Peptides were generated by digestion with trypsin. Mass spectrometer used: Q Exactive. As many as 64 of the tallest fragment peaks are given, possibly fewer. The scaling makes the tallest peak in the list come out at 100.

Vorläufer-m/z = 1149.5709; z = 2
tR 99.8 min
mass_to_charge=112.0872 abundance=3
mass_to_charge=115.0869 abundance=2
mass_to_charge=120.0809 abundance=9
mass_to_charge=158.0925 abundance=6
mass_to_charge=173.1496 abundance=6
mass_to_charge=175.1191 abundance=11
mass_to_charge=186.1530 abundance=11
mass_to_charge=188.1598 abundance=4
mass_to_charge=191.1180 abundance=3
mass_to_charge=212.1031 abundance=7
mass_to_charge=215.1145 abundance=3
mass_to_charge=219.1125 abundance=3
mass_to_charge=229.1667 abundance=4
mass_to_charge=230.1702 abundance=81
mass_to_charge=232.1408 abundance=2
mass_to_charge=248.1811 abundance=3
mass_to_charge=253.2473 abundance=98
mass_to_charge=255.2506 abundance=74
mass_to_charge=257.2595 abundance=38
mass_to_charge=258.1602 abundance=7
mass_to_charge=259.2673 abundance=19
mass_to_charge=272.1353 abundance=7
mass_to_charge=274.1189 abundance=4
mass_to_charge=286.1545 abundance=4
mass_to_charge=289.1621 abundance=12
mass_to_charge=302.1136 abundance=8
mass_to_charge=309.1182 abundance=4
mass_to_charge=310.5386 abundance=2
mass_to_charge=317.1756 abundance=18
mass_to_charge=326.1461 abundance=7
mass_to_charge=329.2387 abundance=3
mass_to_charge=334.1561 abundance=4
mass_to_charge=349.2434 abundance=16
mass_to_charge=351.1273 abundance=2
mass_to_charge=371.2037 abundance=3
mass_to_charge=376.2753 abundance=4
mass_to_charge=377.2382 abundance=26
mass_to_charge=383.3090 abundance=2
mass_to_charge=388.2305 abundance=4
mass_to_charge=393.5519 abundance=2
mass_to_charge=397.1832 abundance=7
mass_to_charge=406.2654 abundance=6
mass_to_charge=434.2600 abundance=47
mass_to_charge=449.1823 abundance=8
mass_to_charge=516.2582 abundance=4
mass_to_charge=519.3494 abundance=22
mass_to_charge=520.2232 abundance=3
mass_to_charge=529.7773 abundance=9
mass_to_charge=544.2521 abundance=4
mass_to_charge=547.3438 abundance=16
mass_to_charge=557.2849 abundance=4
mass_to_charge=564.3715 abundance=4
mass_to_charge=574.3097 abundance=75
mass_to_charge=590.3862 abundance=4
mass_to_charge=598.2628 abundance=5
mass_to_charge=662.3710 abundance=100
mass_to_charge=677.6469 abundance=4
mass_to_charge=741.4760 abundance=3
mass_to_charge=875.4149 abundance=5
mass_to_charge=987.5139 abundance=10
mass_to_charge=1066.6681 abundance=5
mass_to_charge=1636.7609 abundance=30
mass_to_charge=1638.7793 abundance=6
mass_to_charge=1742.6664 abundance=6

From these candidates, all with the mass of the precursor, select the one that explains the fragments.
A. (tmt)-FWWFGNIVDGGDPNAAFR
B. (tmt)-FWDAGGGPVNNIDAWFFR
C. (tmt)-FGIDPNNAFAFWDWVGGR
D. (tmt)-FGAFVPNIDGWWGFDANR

C, namely (tmt)-FGIDPNNAFAFWDWVGGR. Series b and y, matched ions: 2 for A, 2 for B, 12 for C and 4 for D.

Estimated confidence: 0.99
Assigned peaks:
  112.0872 immonium R-NH3
  120.0809 immonium F
  158.0925 y1-NH3
  175.1191 y1
  191.1180 internal AF-CO
  212.1031 internal PN
  215.1145 y2-NH3
  219.1125 internal AF
  230.1702 tag ion
  232.1408 y2
  258.1602 internal WV-CO
  272.1353 y3-NH3
  274.1189 internal WD-CO
  286.1545 internal WV
  289.1621 y3
  302.1136 internal WD
  326.1461 internal PNN
  334.1561 internal FW
  349.2434 a1
  371.2037 y4-NH3
  377.2382 b1
  388.2305 y4
  397.1832 internal PNNA
  406.2654 a2
  434.2600 b2
  449.1823 internal FWD
  519.3494 a3
  544.2521 internal PNNAF
  547.3438 b3
  557.2849 y5-NH3
  574.3097 y5
  662.3710 b4
  875.4149 y7
  987.5139 b7
  1636.7609 y14